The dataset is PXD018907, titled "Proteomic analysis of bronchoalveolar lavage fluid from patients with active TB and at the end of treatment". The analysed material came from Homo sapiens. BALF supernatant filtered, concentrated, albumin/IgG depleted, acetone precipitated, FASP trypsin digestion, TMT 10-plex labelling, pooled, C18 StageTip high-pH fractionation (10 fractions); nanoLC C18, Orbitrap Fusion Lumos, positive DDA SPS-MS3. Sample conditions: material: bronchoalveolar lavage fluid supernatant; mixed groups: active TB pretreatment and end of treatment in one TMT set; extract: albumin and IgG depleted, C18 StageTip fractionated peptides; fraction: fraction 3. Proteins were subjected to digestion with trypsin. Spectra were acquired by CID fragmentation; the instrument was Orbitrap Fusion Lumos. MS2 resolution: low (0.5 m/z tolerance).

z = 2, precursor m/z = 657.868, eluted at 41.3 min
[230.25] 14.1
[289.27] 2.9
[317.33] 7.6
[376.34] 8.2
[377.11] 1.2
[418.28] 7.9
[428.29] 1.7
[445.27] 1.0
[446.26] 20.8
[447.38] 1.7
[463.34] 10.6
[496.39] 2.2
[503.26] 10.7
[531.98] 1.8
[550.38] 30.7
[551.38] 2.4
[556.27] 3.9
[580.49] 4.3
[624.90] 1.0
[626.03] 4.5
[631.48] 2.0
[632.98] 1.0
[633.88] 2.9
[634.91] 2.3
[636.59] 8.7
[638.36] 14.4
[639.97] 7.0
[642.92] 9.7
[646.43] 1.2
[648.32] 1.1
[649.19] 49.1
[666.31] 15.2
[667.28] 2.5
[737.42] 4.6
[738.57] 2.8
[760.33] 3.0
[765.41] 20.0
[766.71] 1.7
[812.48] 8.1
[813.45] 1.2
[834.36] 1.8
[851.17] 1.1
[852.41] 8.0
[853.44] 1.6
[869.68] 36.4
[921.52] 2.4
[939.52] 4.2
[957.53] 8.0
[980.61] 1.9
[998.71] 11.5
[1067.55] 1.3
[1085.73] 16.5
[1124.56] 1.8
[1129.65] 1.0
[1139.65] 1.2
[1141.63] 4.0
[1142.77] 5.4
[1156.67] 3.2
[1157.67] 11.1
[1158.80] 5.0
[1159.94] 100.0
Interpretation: (+229.16)-SEGYVSSK(+229.16) [99%]
Elemental formula: C52[13C]8H97N11[15N]2O19
Theoretical neutral mass: 1313.7233 Da
Share of listed intensity explained: 54%
Cleavages seen: 7 of 7
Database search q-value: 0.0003
Source protein: Polymeric immunoglobulin receptor (PIGR, P01833)
Residues: 70-77
Cleavage: one end was not made by the enzyme
Fragment assignments: a1 at 289.27; b1 at 317.33; y1 at 376.34; a2 at 418.28; b2-H2O at 428.29; b2 at 446.26; b2 isotope at 447.38; y2 at 463.34; b3 at 503.26; y3 at 550.38; y3 isotope at 551.38; a4 at 638.36; b4-H2O at 648.32; precursor-H2O 2+ at 649.19; b4 at 666.31; b4 isotope at 667.28; a5 at 737.42; b5 at 765.41; y5 at 812.48; y5 isotope at 813.45; b6 at 852.41; b6 isotope at 853.44; y6 at 869.68; b7-H2O at 921.52; b7 at 939.52; y7 at 998.71